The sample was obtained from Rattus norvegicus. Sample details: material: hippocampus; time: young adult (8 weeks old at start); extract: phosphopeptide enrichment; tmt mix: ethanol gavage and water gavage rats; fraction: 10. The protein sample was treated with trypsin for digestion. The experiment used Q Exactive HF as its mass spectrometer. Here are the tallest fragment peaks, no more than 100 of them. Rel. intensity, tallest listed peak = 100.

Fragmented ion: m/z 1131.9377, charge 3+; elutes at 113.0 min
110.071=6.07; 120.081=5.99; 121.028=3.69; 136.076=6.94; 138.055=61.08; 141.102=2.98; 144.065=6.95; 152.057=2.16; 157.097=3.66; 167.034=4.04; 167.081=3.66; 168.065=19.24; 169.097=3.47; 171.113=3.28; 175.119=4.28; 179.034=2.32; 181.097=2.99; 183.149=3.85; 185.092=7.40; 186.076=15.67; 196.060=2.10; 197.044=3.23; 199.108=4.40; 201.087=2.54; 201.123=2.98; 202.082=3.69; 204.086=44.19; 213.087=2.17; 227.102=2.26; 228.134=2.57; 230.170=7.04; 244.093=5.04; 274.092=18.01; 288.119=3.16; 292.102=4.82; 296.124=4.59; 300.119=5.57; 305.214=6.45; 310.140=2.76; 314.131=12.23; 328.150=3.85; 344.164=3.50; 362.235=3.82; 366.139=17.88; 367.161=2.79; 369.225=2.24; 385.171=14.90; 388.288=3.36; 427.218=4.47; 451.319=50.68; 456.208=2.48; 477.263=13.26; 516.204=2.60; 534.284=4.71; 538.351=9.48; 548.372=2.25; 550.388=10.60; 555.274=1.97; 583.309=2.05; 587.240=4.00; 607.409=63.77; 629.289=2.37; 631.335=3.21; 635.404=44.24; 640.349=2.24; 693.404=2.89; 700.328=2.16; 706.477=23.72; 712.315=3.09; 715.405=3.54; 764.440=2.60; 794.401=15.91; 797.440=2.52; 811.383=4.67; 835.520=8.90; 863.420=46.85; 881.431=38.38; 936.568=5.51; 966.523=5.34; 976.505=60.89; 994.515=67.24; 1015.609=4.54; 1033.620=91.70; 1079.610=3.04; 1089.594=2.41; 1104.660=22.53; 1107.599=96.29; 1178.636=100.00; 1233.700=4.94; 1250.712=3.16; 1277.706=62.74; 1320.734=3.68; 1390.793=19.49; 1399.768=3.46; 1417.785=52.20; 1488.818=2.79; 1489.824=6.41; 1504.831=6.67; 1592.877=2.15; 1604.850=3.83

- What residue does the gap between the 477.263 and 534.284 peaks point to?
  A residue mass of 57.021, that of glycine (G), matches the observed gap of 57.021.

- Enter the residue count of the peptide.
  A total of 28 residues.

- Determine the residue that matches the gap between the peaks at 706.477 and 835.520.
  The spacing comes out at 129.043. That corresponds to glutamate (E), residue mass 129.043.

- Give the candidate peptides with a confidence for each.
  (+304.21)-GDGPYSLIAVINSAQDAPSEAPTEVGVK(+304.21) (99%)

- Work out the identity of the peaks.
  y1 (451.319); y2 (550.388); y3 (607.409); y4 (706.477); y5 (835.520); y6 (936.568); y7 (1033.620); y8 (1104.660); y9 (1233.700); y10 (1320.734); y11 (1417.785); y12 (1488.818); b1 (362.235); b2 (477.263); b3 (534.284); b4 (631.335); b5 (794.401); b6 (881.431); b7 (994.515); b8 (1107.599); b9 (1178.636); b10 (1277.706); b11 (1390.793); b12 (1504.831); y7-H2O (1015.609); y11-H2O (1399.768); b6-H2O (863.420); b7-H2O (976.505); b8-H2O (1089.594); a7 (966.523); a8 (1079.610); int. AP-CO (141.102); int. VG (157.097); int. PS-H2O (167.081); int. AP (169.097); int. AV (171.113); int. PT-H2O (181.097); int. PS (185.092); int. PT (199.108); int. EA (201.087); int. SL (201.123); int. NS (202.082); int. IN (228.134); int. QD (244.093); int. SEA (288.119); int. PTE-H2O (310.140); int. PTE (328.150); int. APSE (385.171); int. PTEV (427.218); int. PTEVGV (583.309); immonium Y (136.076); whole tag (305.214)

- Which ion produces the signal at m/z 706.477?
  The peak at m/z 706.477 is assigned to y4, which represents the last 4 residues (VGVK), charge 1+.

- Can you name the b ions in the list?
  b1, b2, b3, b4, b5, b6, b7, b8, b9, b10, b11 and b12.